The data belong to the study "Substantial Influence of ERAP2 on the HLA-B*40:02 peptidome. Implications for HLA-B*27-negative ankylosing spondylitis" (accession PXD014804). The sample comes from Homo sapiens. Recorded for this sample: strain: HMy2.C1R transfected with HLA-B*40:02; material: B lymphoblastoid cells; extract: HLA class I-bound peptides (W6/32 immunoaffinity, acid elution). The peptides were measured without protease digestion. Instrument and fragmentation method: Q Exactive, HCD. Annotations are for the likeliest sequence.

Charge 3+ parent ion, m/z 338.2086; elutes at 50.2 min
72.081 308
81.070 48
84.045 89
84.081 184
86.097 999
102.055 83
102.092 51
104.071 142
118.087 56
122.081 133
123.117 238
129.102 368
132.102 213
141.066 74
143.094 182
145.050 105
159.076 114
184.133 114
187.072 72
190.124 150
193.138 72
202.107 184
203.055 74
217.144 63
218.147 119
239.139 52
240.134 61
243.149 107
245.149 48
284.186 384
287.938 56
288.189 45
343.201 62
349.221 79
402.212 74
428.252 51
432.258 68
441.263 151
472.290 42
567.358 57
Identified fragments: 132.10: y1, 472.29: y4, 187.07: b2, 428.25: b4, 349.22: b6²⁺, 441.26: b8²⁺, 567.36: y5-H2O, 284.19: y5-H2O²⁺, 432.26: b8-H2O²⁺, 159.08: a2, 84.05: imm. E-H2O, 84.08: imm. K-NH3, 86.10: imm. L/I, 102.06: imm. E
Candidate peptides:
* GEKLLRPSL - 99%
PTMs: none
Formula: C45H81N13O13
Calculated mass: 1011.6077 Da
Matched intensity: 46%
Bond coverage: 5 of 8
Protein match: Solute carrier family 12 member 2 (SLC12A2, P55011)
Protein positions: 235-243
Taxon: Homo sapiens
Precursor neutral mass: 1011.604 Da
Order taken from the database: G1-E2, K3-L4, P7-S8